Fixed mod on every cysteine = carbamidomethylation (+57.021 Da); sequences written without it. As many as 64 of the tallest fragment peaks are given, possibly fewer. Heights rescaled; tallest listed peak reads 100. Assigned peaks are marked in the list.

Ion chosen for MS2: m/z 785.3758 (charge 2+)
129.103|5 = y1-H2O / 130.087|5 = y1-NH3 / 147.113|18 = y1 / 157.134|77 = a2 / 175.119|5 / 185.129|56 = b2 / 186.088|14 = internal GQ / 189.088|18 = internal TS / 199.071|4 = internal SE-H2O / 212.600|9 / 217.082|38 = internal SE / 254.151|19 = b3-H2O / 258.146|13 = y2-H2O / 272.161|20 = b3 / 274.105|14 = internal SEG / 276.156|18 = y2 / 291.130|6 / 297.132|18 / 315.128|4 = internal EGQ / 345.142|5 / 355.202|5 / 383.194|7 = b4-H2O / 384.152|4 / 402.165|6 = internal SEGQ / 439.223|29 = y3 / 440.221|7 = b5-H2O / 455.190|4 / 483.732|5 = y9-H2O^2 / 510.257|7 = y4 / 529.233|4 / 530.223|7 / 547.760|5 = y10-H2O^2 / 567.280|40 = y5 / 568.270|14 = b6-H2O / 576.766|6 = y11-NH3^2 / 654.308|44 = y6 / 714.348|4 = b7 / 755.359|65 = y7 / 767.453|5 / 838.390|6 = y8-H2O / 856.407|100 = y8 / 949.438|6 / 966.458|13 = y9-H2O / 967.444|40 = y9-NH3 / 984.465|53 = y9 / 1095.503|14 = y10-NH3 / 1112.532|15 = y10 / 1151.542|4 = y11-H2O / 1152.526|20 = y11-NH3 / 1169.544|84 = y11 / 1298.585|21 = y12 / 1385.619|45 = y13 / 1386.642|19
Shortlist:
* ALSEGQQTTSGAYEK | 0.99
Modified residues: none; Elemental formula: C65H104N18O27; Theoretical neutral mass: 1568.7318 Da; Error: +3.3 ppm; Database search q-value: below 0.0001; From protein: Ubiquinone biosynthesis protein UbiU (ubiU, Q577A6); Protein positions: 308-322; Order not fixed by the main ion series: A1-L2

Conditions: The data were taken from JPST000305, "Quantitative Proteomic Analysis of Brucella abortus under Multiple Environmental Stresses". Taxon: Brucella abortus. The digestion used trypsin. Measurements were performed with Q Exactive as the instrument.